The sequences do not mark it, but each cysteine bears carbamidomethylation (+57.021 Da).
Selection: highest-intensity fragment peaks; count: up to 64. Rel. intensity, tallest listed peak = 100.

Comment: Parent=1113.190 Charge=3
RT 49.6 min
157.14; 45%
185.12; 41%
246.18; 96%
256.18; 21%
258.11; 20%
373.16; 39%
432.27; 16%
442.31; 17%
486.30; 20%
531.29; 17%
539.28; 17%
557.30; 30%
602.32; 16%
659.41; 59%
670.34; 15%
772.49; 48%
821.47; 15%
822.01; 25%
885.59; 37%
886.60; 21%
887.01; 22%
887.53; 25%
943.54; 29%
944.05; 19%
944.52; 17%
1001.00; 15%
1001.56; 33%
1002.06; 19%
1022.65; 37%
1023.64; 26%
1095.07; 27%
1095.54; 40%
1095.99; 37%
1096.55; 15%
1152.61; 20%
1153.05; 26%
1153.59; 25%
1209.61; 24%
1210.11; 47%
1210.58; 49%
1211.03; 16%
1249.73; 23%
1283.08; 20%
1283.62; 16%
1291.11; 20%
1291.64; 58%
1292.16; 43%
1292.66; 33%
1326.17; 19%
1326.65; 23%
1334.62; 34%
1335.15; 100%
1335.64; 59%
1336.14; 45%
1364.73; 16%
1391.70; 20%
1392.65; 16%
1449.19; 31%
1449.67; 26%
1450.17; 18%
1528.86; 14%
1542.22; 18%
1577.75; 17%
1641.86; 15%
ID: AIAGEDLSYNDGMDLMNYDNLHLLGAVADAR
Conf.: confident, 99%
Elemental formula: C142H221N39O50S2
Calculated monoisotopic mass: 3336.5391 Da
Intensity explained: 45%
Backbone bonds with an ion: 23 of 30
From protein: Radical SAM domain protein (Nmar_0742, A9A4E9)
Observed mass: 3336.548 Da
Labelled peaks:
| m/z | ion |
|---|---|
| 246.18 | y2 |
| 432.27 | y4 |
| 531.29 | y5 |
| 602.32 | y6 |
| 659.41 | y7 |
| 772.49 | y8 |
| 885.59 | y9 |
| 1022.65 | y10 |
| 1249.73 | y12 |
| 1364.73 | y13 |
| 1641.86 | y15 |
| 821.47 | y15^2 |
| 887.01 | y16^2 |
| 943.54 | y17^2 |
| 1001.00 | y18^2 |
| 1095.07 | y20^2 |
| 1152.61 | y21^2 |
| 1209.61 | y22^2 |
| 1291.11 | y23^2 |
| 1334.62 | y24^2 |
| 185.12 | b2 |
| 256.18 | b3 |
| 442.31 | b5 |
| 557.30 | b6 |
| 670.34 | b7 |
| 1283.62 | b23^2 |
| 539.28 | b6-H2O |
| 157.14 | a2 or y1-H2O |
| 886.60 | y9 13C |
| 1023.64 | y10 13C |

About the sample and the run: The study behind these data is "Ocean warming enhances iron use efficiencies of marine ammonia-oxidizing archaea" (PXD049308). Sampled organism(s): Nitrosopumilus maritimus SCM1. Sample conditions: strain: SCM1; material: whole cells; medium: trace metal clean medium with 1 mM ammonia. The proteins had been digested by trypsin. Instrument: Orbitrap Fusion. Fragments were measured at unit resolution, so match them within 0.5 m/z.